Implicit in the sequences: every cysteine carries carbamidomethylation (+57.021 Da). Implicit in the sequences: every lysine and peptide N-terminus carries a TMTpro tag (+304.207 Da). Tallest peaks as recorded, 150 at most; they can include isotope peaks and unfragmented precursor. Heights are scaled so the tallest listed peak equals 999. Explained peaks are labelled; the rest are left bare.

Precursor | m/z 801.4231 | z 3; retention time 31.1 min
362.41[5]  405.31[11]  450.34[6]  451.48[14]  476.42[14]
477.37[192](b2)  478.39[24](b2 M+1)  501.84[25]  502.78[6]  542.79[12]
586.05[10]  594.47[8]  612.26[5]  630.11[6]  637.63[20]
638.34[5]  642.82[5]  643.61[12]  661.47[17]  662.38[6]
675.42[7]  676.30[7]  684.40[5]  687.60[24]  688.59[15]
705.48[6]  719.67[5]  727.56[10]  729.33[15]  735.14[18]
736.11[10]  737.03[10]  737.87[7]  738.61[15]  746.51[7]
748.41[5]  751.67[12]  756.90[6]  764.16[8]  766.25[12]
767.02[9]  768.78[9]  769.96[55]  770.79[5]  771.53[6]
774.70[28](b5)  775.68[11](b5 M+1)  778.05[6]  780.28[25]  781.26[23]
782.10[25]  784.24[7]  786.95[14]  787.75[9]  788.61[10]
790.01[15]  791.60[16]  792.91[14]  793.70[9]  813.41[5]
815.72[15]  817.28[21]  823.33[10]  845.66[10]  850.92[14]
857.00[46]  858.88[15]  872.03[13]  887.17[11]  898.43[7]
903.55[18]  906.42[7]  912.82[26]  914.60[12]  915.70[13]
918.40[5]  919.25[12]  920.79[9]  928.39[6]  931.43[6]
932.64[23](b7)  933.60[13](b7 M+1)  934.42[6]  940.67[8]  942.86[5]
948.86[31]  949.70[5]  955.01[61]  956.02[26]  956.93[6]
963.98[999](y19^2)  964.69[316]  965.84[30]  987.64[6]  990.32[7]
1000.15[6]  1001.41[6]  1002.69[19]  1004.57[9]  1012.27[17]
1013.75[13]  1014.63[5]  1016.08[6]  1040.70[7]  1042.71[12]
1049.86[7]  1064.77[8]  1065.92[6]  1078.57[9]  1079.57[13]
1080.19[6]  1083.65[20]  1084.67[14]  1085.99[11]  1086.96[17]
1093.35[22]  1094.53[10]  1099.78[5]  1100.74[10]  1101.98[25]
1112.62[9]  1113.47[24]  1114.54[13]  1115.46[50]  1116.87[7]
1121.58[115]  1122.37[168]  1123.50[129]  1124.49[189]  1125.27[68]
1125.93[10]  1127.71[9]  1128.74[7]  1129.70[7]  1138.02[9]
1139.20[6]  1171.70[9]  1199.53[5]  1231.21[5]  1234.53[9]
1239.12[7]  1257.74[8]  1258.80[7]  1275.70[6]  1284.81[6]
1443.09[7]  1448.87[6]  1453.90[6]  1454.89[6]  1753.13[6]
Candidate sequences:
  GDPSIASPVSSPCRPVSSAAR (99%)
Molecular formula: C94[13C]7H169N29[15N]2O34S
Precursor error: +5.4 ppm
Backbone bonds with an ion: 3 of 20
Protein: Midnolin (MIDN, Q504T8)
Species: Homo sapiens
Observed mass: 2401.247 Da
Order not fixed by the main ion series: G1-D2, P3-I5, A6-S7, P8-R21

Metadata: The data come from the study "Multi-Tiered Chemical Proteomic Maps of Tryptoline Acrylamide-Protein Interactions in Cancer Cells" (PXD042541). This one is from Homo sapiens. Sample conditions: strain: Ramos; material: cells. Protease: trypsin. The data were collected using CID fragmentation. Low-resolution MS/MS; allow 0.5 m/z on fragment masses.